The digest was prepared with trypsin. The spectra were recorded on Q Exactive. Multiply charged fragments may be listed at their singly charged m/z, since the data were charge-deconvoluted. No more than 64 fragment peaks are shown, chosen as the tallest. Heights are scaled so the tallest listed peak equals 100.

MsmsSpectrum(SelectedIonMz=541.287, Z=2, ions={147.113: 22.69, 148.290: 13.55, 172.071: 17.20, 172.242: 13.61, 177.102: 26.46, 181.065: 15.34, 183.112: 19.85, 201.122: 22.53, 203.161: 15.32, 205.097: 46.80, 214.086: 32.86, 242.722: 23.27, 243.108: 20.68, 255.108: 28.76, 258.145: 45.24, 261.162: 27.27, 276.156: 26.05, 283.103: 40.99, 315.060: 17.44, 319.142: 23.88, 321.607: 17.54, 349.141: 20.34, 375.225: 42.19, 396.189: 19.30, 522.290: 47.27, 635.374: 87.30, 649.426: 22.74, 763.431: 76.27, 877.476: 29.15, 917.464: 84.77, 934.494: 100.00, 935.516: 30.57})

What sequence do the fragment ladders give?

Charge 2+ and m/z 541.287 put the neutral mass of the precursor at 1080.559 Da.

y-ion series, C-terminus onward, starting at 19.018 (water plus a proton):
y1 147.113: +128.095 = K
y2 276.156: +129.043 = E
y3 375.225: +99.069 = V
y4 522.290: +147.065 = F
y5 635.374: +113.084 = L/I
y 763.431: +128.057 = possibly Q, or A + G
y 877.476: +114.045 = N
y 934.494: +57.018 = G
Interval from the last y ion to the full peptide (MH+): 147.07 = F

b series from the N-terminal end, starting value H+ (1.007):
b2 205.097: +204.090 = possibly F + G
b3 319.142: +114.045 = N

Together the steps give FGN{128.057}LFVEK, with each open stretch written as its mass. Any L could be I.

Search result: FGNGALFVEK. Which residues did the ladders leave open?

Gap 128.057 -> GA (128.059)
Whole peptide: calculated 1080.560 Da, measured 1080.559.

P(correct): 0.99
Fragment matches:
ion	m/z
y1	147.113
y2	276.156
y3	375.225
y4	522.290
y5	635.374
y7	763.431
y8	877.476
y9	934.494
b2	205.097
b3	319.142
y2-H2O	258.145
b9-H2O	917.464
a2	177.102
GN internal	172.071
NGA internal	243.108
LF internal	261.162